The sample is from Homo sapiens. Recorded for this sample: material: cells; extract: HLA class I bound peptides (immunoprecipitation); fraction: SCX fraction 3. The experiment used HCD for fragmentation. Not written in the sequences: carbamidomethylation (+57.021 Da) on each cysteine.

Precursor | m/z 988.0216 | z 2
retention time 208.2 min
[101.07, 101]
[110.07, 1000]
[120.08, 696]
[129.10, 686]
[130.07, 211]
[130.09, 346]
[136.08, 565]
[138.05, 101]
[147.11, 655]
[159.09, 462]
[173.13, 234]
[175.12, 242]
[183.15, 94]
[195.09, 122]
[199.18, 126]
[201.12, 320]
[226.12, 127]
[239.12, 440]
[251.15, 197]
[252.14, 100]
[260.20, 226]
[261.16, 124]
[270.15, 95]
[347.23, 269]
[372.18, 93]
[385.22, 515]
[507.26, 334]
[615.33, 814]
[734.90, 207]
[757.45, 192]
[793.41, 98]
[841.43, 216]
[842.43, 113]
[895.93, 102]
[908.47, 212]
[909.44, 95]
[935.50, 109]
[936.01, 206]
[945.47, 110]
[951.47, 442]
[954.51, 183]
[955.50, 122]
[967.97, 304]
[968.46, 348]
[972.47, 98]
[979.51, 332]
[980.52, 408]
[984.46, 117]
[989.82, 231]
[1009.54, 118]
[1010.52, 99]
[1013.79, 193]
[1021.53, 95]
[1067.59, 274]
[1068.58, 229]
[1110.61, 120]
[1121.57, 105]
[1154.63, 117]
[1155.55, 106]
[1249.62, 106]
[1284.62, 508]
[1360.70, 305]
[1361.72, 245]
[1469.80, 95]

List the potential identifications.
{"RIDMVPELLSSNLCSLK": "99%"}

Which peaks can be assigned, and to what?
129.10	y1-18
130.09	y1-17
147.11	y1
260.20	y2
347.23	y3
385.22	b3
507.26	y4
615.33	b5
734.90	b13^2+
841.43	b7
908.47	y8
954.51	b8
979.51	precursor-17^2+
1021.53	y9
1067.59	b9
1154.63	b10
1360.70	y12